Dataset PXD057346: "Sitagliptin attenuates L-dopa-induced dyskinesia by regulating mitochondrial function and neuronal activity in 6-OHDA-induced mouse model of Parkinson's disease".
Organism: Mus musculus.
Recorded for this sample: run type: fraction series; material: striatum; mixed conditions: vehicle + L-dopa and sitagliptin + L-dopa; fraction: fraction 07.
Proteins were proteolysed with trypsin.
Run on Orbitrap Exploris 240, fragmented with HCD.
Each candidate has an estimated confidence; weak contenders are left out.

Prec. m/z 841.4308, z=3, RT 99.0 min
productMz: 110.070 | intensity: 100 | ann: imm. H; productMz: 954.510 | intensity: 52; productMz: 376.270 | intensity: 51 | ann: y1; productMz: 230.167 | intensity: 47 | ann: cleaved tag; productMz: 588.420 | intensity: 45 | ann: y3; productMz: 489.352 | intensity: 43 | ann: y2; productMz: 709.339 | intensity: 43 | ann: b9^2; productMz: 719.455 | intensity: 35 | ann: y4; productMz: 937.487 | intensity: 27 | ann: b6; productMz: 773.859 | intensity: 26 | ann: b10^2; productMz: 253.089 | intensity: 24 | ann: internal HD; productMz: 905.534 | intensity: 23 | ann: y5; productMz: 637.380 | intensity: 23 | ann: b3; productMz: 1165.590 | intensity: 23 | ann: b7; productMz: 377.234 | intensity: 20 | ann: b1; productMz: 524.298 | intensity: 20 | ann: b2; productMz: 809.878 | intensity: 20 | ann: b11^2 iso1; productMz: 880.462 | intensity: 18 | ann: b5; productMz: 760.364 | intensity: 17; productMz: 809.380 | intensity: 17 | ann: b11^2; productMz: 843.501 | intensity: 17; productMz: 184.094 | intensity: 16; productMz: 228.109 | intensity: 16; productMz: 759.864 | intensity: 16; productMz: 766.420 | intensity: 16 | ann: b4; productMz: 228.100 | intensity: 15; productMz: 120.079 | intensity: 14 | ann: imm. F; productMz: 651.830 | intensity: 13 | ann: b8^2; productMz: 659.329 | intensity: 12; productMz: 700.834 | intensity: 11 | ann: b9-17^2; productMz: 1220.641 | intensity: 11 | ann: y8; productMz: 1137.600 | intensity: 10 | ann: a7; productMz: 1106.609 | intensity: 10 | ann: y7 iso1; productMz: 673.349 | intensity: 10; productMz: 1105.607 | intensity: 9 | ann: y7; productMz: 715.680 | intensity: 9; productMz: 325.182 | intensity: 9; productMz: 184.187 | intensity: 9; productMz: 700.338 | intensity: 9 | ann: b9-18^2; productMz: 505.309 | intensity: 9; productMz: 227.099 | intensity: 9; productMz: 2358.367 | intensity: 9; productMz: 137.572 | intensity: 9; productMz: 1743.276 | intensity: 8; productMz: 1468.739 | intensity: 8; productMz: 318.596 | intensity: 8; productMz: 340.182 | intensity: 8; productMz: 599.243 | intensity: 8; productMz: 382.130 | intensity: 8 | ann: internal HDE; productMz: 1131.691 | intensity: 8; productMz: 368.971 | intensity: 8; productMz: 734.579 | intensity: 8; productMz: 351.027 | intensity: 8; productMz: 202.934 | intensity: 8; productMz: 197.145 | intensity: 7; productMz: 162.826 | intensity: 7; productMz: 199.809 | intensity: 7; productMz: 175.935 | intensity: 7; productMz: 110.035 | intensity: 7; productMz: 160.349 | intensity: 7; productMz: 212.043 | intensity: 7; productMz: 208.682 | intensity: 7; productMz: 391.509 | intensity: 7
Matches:
1. (+229.16)-FFLENGK(+100.02)HDEAWMVLK(+229.16) (90%)
Modifications: a TMT 6/10/11-plex tag on the N-terminus, succinylation on K7 and a TMT 6/10/11-plex tag on K16
Calculated monoisotopic mass: 2521.3081 Da
Precursor error: -14.9 ppm
Intensity explained: 66%
Bonds covered: 15 of 15
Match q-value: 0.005
Measured neutral mass: 2521.271 Da
Order taken from the database: none